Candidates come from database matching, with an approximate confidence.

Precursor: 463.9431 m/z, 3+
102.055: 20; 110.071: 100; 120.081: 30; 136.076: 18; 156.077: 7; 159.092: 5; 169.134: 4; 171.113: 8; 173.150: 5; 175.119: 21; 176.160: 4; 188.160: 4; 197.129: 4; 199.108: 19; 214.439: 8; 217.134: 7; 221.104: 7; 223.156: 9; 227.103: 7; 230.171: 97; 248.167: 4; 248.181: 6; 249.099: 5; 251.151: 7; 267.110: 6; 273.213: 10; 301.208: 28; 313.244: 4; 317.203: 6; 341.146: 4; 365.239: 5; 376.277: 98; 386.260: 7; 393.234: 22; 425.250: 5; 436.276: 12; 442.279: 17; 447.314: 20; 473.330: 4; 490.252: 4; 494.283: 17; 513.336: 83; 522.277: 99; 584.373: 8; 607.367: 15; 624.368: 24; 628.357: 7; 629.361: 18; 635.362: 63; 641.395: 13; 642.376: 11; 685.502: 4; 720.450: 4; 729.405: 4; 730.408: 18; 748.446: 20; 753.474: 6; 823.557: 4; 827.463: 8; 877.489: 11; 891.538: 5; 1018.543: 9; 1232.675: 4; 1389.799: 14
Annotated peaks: Imm-E at 102.055 | Imm-H at 110.071 | Imm-Y at 136.076 | whole tag at 230.171 | int EH-18 at 249.099 | int EH at 267.110 | a1 at 365.239 | y1 at 376.277 | b1 at 393.234 | a2 at 494.283 | y2 at 513.336 | b2 at 522.277 | a3 at 607.367 | y3-18 at 624.368 | b3 at 635.362 | y3 at 642.376 | a4 at 720.450 | b4 at 748.446 | b5 at 877.489
Top hit: (+229.16)-YELLEHK(+229.16) (confident, 99%)
Elemental formula: C59[13C]8H106N12[15N]2O17
Monoisotopic mass: 1388.8069 Da
Precursor mass error: +0.4 ppm
Share of listed intensity explained: 64%
Backbone bonds with an ion: 6 of 6
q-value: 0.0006
Species: Homo sapiens
Precursor neutral mass: 1388.807 Da
Residues whose order the peaks leave open: none

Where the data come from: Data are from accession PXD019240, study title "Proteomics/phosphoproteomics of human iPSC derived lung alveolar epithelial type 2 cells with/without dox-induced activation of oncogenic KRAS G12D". Species of origin: Homo sapiens. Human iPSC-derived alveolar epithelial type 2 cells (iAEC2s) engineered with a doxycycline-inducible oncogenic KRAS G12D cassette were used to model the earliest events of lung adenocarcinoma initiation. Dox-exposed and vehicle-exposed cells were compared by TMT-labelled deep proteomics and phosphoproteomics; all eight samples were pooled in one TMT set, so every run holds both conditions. The sample: strain: iPSC line with NKX2-1 GFP and SFTPC tdTomato reporters; material: iPSC-derived alveolar epithelial type 2 cells; genotype: doxycycline-inducible KRAS G12D in AAVS1; extract: whole proteome; tmt mix: doxycycline vs vehicle. Protein cleavage by trypsin. Spectra from Q Exactive HF-X. The peak lists were processed by MaxQuant, which moves fragments of known charge to their 1+ m/z.